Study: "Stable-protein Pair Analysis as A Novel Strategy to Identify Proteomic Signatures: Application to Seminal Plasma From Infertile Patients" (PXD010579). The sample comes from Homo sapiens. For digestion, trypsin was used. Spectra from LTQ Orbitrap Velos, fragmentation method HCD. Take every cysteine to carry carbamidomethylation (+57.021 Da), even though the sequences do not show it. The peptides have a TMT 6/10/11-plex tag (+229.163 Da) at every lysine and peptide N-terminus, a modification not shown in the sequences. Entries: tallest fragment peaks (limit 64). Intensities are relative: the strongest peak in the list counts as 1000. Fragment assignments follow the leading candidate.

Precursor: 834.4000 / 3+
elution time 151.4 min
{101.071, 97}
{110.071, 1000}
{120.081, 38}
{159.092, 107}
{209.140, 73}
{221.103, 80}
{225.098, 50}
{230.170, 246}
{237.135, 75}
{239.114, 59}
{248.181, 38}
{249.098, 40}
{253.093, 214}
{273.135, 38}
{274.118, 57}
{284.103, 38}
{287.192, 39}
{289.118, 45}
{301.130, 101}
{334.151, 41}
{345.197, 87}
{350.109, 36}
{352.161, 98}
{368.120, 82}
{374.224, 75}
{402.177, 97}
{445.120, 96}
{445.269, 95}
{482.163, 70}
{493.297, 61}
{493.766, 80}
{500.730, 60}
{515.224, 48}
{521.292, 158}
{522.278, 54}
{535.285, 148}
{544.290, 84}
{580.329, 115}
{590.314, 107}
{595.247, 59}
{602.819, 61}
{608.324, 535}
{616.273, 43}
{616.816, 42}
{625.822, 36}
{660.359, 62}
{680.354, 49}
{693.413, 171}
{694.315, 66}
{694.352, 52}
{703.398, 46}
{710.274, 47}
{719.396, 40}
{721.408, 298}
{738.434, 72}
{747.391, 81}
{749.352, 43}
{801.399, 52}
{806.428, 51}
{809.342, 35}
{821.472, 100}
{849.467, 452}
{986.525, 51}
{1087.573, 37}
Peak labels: b1 +G at 287.192, b2 +S at 374.224, b3 +F at 521.292, b4 +S at 608.324, b5 +I at 721.408, b6 +Q at 849.467, b7 +H at 986.525, b7^2 at 493.766, b8 +T at 1087.573, b8^2 at 544.290, b9^2 +Y at 625.822, b10^2 +H at 694.352, b12^2 +VD at 801.399, b4-H2O at 590.314, b5-H2O at 703.398, b8-H2O^2 at 535.285, b9-H2O^2 at 616.816, a3 at 493.297, a4 at 580.329, a5 at 693.413, a6 at 821.472, internal HV-CO at 209.140, internal HT-H2O at 221.103, internal DH-CO at 225.098, internal HV at 237.135, internal HT at 239.114, internal DH at 253.093, internal YH-CO at 273.135, internal YH at 301.130, internal HVD at 352.161, internal DHD at 368.120, internal HTY at 402.177, internal NDHD at 482.163, internal YHVD at 515.224, Q immonium at 101.071, H immonium at 110.071, F immonium at 120.081, W immonium at 159.092, intact tag at 230.170
Likeliest peptide: GSFSIQHTYHVDINDHDWT
Certainty: 90%
Chemical formula: C109[13C]4H158N29[15N]O35; Bond coverage: 11 of 18; Species: Homo sapiens; Observed mass: 2500.178 Da